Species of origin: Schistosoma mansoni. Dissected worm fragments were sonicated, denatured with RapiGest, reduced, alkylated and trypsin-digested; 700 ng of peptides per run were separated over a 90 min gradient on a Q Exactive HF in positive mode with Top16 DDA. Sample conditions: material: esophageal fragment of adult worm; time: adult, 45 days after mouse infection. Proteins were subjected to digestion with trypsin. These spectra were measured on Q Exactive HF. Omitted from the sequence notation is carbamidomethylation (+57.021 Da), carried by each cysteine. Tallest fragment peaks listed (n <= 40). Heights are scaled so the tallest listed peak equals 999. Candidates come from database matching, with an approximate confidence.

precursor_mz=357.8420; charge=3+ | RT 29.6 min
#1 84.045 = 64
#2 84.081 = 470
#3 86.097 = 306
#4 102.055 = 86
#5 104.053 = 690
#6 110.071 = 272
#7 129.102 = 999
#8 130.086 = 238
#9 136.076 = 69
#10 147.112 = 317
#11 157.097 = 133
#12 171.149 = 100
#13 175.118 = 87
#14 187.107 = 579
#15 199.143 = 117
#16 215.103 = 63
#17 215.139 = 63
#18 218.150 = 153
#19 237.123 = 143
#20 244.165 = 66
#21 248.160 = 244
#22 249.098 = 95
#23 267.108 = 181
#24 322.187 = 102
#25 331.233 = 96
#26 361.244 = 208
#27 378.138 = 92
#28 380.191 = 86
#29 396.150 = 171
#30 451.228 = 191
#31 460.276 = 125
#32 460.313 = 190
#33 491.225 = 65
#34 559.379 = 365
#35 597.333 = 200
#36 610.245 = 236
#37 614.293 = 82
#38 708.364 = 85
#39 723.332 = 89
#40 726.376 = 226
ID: MDVEHEIAK
ID confidence: 99%
Modified residues: none
Formula: C45H74N12O16S
Calculated mass: 1070.5066 Da
Precursor mass error: -2.3 ppm
Backbone bonds with an ion: 6 of 8
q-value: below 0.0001
Order not fixed by the main ion series: M1-V3
Peak identities:
- y1-H2O, 129.102
- immonium M, 104.053
- immonium K-NH3, 84.081
- y1, 147.112
- immonium L/I, 86.097
- immonium H, 110.071
- y1-NH3, 130.086
- y6, 726.376
- y5, 597.333
- int. HEIA, 451.228
- int. EHE, 396.150
- y2, 218.150
- y4, 460.276
- y3, 331.233
- int. EHE-H2O, 378.138
- immonium E, 102.055
- int. HEI, 380.191
- y6-H2O, 708.364
- immonium E-H2O, 84.045